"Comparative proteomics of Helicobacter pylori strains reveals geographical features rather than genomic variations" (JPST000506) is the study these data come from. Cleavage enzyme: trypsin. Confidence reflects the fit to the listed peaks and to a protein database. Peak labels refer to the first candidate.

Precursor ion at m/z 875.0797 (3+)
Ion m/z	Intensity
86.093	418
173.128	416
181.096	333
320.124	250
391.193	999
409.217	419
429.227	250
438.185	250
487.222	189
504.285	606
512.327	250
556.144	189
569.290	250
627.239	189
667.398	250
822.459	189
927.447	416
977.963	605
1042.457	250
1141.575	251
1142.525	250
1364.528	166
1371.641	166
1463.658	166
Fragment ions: {"391.193": "y3", "1141.575": "y10", "1371.641": "y12", "927.447": "y17++", "977.963": "y18++", "1042.457": "y19++", "1142.525": "y21++", "409.217": "b4-H2O"}
Call: EPISLETPVGNDDDGKFGDFVEDK 0.90
Elemental formula: C114H171N27O44 | Error: +7.6 ppm | Intensity explained: 44% | Bonds covered: 7 of 23 | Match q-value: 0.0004 | Source protein: RNA polymerase sigma factor RpoD (rpoD, P55993) | Position in protein: 560-583 | Measured neutral mass: 2622.217 Da | Order taken from the database: E1-I3, S4-L5, P8-D12, G15-V21, E22-K24